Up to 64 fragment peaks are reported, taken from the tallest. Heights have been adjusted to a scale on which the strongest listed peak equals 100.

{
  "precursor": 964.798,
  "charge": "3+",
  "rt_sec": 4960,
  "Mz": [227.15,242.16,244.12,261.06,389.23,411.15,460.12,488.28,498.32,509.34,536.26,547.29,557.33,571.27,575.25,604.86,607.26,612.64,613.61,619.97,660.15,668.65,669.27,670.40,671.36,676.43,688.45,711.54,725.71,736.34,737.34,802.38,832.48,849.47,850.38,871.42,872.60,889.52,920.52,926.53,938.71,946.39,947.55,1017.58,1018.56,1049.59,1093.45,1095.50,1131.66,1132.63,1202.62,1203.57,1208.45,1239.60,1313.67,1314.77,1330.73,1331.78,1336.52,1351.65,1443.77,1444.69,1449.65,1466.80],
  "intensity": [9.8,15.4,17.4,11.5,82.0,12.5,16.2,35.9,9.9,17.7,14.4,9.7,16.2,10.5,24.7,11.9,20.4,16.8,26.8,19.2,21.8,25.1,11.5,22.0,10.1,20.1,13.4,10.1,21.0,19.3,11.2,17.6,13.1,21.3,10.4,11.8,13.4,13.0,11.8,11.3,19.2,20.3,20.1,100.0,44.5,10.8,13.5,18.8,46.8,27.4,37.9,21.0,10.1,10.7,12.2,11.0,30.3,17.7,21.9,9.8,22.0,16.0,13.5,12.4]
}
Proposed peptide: DQS(+79.97)PGKGTLEDQIIQANPALEAFGNAK [strong, 95%]; alternatively DQSPGKGT(+79.97)LEDQIIQANPALEAFGNAK [very weak, 5%]
Too few site-determining ions to place the modification firmly.
Molecular formula: C121H195N34O46P
Source protein: Myosin-7 (MYH7, P12883)
Organism: Homo sapiens
Explained peaks (best match):
1017.58,y10
389.23,y4
1131.66,y11
1018.56,y10 13C
1202.62,y12
1330.73,y13
1132.63,y11 13C
1443.77,y14
1336.52,b12
849.47,y8
607.26,y6
946.39,b9-H2O
676.43,b13-H3PO4(2+)
736.34,y7
619.97,b12-H3PO4(2+)
938.71,b17(2+)
509.34,y10(2+)
1331.78,y13 13C
244.12,b2
1444.69,y14 13C
536.26,y5
1449.65,b13
1093.45,b10
872.60,b16-H2O(2+)
832.48,b16-H3PO4(2+) or y8-NH3
889.52,b17-H3PO4(2+)
411.15,b3
1313.67,y13-NH3
604.86,b11(2+)
920.52,y9
737.34,y7 13C
1314.77,y13-NH3 13C
850.38,y8 13C
1208.45,b11
498.32,b10-H3PO4(2+)
1351.65,b13-H3PO4

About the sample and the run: Sampled organism(s): Homo sapiens. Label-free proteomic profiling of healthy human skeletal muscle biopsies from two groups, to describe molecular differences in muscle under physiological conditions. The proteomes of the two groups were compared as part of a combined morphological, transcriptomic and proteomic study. Sample details: material: skeletal muscle biopsy; clinical group: healthy (no neuromuscular disorder); extract: whole tissue protein lysate, tryptic digest. Proteins were proteolysed with trypsin. Instrument used: Orbitrap Fusion Lumos. Fragmentation used: HCD. The fragment scans are low resolution (about ±0.5 m/z).